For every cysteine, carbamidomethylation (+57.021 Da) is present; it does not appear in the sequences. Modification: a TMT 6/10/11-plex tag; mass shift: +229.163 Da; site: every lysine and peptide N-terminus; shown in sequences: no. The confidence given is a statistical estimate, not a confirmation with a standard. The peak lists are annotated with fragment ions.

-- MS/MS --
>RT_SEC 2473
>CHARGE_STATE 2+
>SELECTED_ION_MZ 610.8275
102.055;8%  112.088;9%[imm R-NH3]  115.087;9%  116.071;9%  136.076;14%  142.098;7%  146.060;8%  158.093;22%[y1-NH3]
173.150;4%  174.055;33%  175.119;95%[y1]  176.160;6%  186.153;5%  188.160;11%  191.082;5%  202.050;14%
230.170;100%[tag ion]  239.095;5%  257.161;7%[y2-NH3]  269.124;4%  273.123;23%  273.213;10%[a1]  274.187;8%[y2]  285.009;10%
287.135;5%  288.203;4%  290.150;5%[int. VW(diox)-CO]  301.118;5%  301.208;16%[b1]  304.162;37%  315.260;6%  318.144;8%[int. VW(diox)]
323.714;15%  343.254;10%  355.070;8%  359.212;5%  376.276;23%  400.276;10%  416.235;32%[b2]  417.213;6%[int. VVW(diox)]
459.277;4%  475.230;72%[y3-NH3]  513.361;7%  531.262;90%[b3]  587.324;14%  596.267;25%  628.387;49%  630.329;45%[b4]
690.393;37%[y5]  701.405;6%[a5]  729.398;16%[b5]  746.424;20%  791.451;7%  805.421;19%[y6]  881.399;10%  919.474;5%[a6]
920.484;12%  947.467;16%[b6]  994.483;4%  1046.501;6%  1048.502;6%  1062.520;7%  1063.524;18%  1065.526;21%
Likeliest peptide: ADDVVW(diox)VR
Posterior probability: 90%
PTMs: dioxidation on W6; Formula: C51[13C]4H86N13[15N]O17; Calculated mass: 1219.6400 Da; Mass error: +0.4 ppm; Matched intensity: 55%; Bond coverage: 7 of 7; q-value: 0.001; Observed mass: 1219.640 Da; Residues the ladder does not order: none

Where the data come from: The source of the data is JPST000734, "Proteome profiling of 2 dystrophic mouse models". The sample was prepared from Mus musculus. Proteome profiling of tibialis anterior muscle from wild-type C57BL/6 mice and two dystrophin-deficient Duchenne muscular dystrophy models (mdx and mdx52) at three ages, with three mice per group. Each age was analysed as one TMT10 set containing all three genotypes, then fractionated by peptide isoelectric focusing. The sample: strain: C57BL/6 background; material: tibialis anterior muscle; health: mixed: healthy and Duchenne muscular dystrophy models; time: 16 weeks of age; multiplexed genotypes: wild type, mdx, mdx52 (3 mice each); fraction: IEF fraction 22. The digestion used trypsin. Fragment spectra were generated by HCD and measured on Q Exactive.